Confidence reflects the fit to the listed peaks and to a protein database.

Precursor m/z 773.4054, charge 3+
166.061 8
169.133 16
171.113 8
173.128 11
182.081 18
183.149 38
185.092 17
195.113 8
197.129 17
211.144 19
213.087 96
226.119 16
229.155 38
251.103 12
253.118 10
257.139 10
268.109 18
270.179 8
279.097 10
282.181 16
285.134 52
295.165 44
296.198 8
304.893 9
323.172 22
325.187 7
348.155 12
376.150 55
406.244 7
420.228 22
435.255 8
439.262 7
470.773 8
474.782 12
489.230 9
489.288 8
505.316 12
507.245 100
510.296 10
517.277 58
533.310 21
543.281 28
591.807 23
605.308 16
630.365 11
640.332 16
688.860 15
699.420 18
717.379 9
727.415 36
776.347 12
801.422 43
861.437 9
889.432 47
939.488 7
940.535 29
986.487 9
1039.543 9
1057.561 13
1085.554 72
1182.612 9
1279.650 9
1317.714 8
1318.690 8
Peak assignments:
y2 295.165
y4 507.245
y6 717.379
y9 1039.543
b2 285.134
b7 776.347
b8 889.432
b9 986.487
b10 1085.554
b10++ 543.281
b11 1182.612
b11++ 591.807
b12 1279.650
b12++ 640.332
b13++ 688.860
b15++ 801.422
y4-H2O 489.230
a2 257.139
a8 861.437
a10 1057.561
PPQ internal 323.172
PDY internal 376.150
PPPQ internal 420.228
PPPPQ internal 517.277
PPQPI internal 533.310
PEGAHL internal 605.308
PPPQPI internal 630.365
Best match: FHPEGAHLPVPPPPQPIPDYI [99%]
Modified residues: none | Molecular formula: C112H160N26O28 | Calculated mass: 2317.1895 Da | Error: +2.1 ppm | Share of listed intensity explained: 55% | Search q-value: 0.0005 | Neutral mass: 2317.194 Da

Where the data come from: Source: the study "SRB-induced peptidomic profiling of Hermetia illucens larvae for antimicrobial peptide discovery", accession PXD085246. Species sampled: Hermetia illucens. No protease digestion was performed before the peptides were measured. Fragmentation by HCD; spectra measured on Q Exactive HF-X.